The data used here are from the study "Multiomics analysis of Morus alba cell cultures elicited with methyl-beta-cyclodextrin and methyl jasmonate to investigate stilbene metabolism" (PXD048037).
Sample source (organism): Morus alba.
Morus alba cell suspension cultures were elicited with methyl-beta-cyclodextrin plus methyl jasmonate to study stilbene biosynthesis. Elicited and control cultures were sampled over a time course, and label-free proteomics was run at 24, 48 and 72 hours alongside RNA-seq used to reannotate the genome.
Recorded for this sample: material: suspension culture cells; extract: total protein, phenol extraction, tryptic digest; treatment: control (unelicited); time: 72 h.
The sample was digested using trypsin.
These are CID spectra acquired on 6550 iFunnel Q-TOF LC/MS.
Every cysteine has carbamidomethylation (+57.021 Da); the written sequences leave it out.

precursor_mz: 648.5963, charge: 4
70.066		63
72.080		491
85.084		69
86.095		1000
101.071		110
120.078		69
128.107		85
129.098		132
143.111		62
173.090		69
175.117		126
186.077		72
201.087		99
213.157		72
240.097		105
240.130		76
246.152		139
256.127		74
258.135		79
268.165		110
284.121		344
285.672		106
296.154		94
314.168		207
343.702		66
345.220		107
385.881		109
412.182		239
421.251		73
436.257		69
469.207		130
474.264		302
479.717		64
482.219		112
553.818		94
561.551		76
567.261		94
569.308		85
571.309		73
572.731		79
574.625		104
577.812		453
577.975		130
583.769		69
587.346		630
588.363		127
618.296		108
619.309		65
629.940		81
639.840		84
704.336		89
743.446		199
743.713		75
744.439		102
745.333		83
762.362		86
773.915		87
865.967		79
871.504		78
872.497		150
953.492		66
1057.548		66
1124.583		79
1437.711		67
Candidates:
1. EALADVEEKPEIIPGEQGVIEVAR (99%)
Molecular formula: C113H187N29O40; Calculated monoisotopic mass: 2590.3490 Da; Error: +2.7 ppm; Matched intensity: 61%; Neutral mass: 2590.356 Da; Residues whose order the peaks leave open: E1-A2, A4-I13, G15-E16
Fragment assignments:
immonium P: 70.066
immonium V: 72.080
immonium L/I: 86.095
immonium Q: 101.071
a2: 173.090
y1: 175.117
b2: 201.087
VI internal: 213.157
y2: 246.152
IPG internal: 268.165
PGE internal: 284.121
b3-H2O: 296.154
b3: 314.168
y3: 345.220
PGEQ internal: 412.182
y8(2+): 436.257
y4: 474.264
b5-H2O: 482.219
y11-NH3(2+): 569.308
y11(2+): 577.812
y5: 587.346
y7: 743.446
y8: 871.504
b18(2+): 953.492
y10: 1057.548
b13: 1437.711